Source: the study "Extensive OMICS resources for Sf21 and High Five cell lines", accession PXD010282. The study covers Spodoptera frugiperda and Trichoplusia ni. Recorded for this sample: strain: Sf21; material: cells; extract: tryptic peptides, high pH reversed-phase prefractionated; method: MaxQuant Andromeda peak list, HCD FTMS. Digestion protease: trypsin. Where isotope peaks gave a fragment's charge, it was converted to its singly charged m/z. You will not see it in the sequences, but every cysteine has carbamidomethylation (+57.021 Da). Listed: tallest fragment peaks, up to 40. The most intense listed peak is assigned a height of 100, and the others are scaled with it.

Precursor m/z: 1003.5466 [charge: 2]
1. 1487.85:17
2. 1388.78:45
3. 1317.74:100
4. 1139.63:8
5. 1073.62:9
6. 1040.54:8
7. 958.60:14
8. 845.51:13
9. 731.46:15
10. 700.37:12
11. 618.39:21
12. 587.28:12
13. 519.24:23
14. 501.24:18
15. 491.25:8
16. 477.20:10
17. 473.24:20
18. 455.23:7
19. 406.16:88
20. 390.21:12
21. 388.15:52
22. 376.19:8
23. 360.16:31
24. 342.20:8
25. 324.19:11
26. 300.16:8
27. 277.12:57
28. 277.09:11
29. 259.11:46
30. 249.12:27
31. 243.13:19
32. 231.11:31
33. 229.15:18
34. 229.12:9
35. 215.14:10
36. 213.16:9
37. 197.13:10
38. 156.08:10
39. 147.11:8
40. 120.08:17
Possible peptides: {"EFEIVAPFDLNLGSTLIK": 0.99}
Mass error: +0.7 ppm; Observed mass: 2005.079 Da; Order taken from the database: E1-F2, P7-F8, G13-I17
Ions assigned: imm. F (120.08), y1 (147.11), internal TL-H2O (197.13), internal IV (213.16), internal TL (215.14), internal DL (229.12), internal EI (243.13), a2 (249.12), b2-H2O (259.11), b2 (277.12), internal EIV-H2O (324.19), internal EIV (342.20), internal PFD (360.16), internal FDL (376.19), b3-H2O (388.15), b3 (406.16), internal PFDL (473.24), a4 (491.25), b4-H2O (501.24), b4 (519.24), internal PFDLN (587.28), y6 (618.39), internal PFDLNL (700.37), y7 (731.46), y8 (845.51), y9 (958.60), y10 (1073.62), y12 (1317.74), y13 (1388.78), y14 (1487.85)